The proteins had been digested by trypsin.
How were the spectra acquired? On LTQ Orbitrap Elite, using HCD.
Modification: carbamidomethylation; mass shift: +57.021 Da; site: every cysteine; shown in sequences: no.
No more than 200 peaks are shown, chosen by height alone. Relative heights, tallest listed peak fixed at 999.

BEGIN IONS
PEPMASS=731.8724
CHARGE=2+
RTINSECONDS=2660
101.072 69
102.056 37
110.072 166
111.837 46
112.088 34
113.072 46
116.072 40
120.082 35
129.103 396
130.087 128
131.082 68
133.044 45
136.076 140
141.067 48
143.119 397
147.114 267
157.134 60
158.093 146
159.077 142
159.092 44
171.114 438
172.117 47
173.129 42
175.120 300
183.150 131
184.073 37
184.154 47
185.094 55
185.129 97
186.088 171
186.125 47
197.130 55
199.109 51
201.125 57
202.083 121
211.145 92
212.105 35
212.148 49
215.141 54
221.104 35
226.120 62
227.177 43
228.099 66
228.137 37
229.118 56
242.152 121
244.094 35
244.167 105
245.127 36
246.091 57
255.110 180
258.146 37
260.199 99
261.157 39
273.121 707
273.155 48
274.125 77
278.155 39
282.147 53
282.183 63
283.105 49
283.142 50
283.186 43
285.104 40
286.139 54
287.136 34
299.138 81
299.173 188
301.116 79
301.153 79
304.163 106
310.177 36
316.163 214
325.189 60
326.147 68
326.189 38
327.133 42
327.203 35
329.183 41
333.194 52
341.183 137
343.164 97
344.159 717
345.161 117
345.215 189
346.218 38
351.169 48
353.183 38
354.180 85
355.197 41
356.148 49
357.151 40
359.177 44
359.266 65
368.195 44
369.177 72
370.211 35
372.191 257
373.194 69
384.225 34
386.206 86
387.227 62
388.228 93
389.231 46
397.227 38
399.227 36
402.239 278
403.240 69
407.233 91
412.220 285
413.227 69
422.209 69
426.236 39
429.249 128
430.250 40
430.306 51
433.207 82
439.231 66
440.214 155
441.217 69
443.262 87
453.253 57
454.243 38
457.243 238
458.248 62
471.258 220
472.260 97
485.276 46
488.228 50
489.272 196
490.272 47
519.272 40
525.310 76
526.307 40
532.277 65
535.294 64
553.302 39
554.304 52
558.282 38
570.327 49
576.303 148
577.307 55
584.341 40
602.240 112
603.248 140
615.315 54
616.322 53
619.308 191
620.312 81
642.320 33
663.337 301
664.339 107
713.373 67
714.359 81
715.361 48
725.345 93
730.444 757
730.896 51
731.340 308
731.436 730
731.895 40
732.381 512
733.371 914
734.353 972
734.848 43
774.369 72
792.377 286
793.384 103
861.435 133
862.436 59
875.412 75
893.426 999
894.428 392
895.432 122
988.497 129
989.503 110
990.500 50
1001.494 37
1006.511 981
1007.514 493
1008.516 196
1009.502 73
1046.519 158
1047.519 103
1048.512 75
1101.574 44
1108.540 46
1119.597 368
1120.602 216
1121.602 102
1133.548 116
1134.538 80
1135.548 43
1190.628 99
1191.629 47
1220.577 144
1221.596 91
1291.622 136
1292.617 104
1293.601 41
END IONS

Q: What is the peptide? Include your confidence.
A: ASNALLTESSSGPTK 90%

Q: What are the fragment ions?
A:
102.056 → imm E
129.103 → y_1-H2O
130.087 → y_1-NH3
131.082 → a_2
141.067 → b_2-H2O
147.114 → y_1
157.134 → int(AL-CO)
158.093 → int(NA-CO)
159.077 → b_2
171.114 → int(PT-CO)
172.117 → int(PT-CO) 13C
184.073 → int(SN-H2O)
185.129 → int(AL)
186.088 → int(NA)
197.130 → int(LT-H2O)
199.109 → int(PT)
202.083 → int(SN)
215.141 → int(LT)
227.177 → int(LL)
245.127 → a_3
255.110 → b_3-H2O
273.121 → b_3
274.125 → b_3 13C
299.173 → int(NAL)
316.163 → a_4
326.147 → b_4-H2O
327.133 → b_4-NH3
327.203 → y_3-H2O
343.164 → int(SGPT)
344.159 → b_4
345.161 → b_4 13C
345.215 → y_3
346.218 → y_3 13C
384.225 → y_4-H2O
386.206 → int(SNAL)
402.239 → y_4
403.240 → y_4 13C
429.249 → a_5
430.250 → a_5 13C
439.231 → b_5-H2O
440.214 → b_5-NH3
441.217 → b_5-NH3 13C
457.243 → b_5
458.248 → b_5 13C
471.258 → y_5-H2O
472.260 → y_5-H2O 13C
489.272 → y_5
490.272 → y_5 13C
553.302 → b_6-NH3
570.327 → b_6
576.303 → y_6
577.307 → y_6 13C
663.337 → y_7
664.339 → y_7 13C
774.369 → y_8-H2O
792.377 → y_8
793.384 → y_8 13C
875.412 → y_9-H2O
893.426 → y_9
894.428 → y_9 13C
895.432 → y_9 13C2
988.497 → y_10-H2O
989.503 → y_10-H2O 13C
990.500 → y_10-H2O 13C2
1006.511 → y_10
1007.514 → y_10 13C
1008.516 → y_10 13C2
1119.597 → y_11
1120.602 → y_11 13C
1121.602 → y_11 13C2
1190.628 → y_12
1191.629 → y_12 13C

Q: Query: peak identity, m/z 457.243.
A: The ion b_5 accounts for m/z 457.243: the first 5 residues (ASNAL), charge 1+.

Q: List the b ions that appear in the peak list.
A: b2, b3, b4, b5 and b6.